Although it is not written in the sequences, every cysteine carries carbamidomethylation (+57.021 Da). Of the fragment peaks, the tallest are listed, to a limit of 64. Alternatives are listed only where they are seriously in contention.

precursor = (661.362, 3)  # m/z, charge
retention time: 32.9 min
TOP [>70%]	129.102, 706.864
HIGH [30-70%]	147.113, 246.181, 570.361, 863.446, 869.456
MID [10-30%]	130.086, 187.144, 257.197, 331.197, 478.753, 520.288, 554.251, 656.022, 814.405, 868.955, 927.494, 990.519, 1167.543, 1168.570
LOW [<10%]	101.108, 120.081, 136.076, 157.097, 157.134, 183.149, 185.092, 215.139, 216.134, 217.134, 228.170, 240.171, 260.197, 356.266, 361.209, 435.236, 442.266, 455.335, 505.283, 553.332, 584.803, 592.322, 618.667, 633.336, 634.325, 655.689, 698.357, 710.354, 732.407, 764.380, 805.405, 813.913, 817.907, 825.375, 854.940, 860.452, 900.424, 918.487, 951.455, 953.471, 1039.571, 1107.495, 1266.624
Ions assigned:
147.113	y1
246.181	y2
361.209	y3
710.354	y5
825.375	y6
953.471	y7
584.803	y9++
706.864	y11++
764.380	y12++
813.913	y13++
863.446	y14++
927.494	y15++
618.667	y15+++
257.197	b2
129.102	b2++
356.266	b3
455.335	b4
228.170	b4++
570.361	b5
868.955	b14++
918.487	b15++
130.086	y1-NH3
698.357	y11-NH3++
805.405	y13-NH3++
854.940	y14-NH3++
240.171	b2-NH3
553.332	b5-NH3
101.108	a1
655.689	p-NH3+++
216.134	SK internal
442.266	KVVD internal
120.081	imm(F)
136.076	imm(Y)
656.022	p-NH3+++ isotope
869.456	b14++ isotope
First choice: KKVVDPFSKKDWYDVK (very strong)
Chemical formula: C94H144N22O25; Protein match: Small ribosomal subunit protein eS1 (RPS3A, P61247); Organism: Homo sapiens; Measured neutral mass: 1981.064 Da

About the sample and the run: This one is from Homo sapiens. Sample details: strain: HEK293T; medium: DMEM with 10% fetal calf serum and 2 mM glutamine; method: Q Exactive, HCD, label-free. The protease used was trypsin. Acquired with HCD fragmentation.